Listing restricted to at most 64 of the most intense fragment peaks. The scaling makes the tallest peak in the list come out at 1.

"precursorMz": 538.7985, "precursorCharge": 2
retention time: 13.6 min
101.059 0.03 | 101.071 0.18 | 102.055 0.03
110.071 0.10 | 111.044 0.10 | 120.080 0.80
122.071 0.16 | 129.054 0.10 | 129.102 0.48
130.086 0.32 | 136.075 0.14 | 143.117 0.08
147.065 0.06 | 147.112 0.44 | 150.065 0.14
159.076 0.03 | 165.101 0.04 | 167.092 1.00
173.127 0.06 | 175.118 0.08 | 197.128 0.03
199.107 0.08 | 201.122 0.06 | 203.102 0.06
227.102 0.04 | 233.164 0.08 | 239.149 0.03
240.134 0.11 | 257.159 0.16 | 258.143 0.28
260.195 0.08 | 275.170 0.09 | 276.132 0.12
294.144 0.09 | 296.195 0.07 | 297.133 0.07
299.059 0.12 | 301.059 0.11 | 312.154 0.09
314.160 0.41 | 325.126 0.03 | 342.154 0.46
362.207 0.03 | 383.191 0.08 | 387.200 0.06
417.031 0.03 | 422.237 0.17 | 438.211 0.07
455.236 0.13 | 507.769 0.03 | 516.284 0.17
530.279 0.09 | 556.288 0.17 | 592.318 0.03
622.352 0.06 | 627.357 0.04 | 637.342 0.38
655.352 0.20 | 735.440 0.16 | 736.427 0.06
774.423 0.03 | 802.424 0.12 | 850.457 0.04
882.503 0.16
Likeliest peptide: (+57.02)-HFLTVFQK [65%]; alternatively H(+57.02)FLTVFQK [25%]
The site of the modification is ambiguous.
Species: Dictyostelium discoideum
Marked peaks under the best match: y1 = 147.112; y2 = 275.170; y3 = 422.237; y5 = 622.352; y6 = 735.440; y7 = 882.503; b2 = 342.154; b3 = 455.236; b4 = 556.288; b5 = 655.352; b6 = 802.424; y1-H2O = 129.102; y1-NH3 = 130.086; y2-H2O = 257.159; y2-NH3 = 258.143; b5-H2O = 637.342; a1 = 167.092; a2 = 314.160; a5 = 627.357; a6 = 774.423; precursor-NH3++ = 530.279; internal TV-CO = 173.127; internal TV = 201.122; internal FQ = 276.132; internal FLT = 362.207; imm Q = 101.071; imm H = 110.071; imm F = 120.080

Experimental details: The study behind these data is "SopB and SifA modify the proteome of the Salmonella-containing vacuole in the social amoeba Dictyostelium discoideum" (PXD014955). The study's record names Dictyostelium discoideum and Salmonella enterica subsp. enterica serovar Typhimurium str. 14028S. Recorded for this sample: fraction: gel slice 4. enzyme=trypsin. Run on Q Exactive, fragmented with HCD.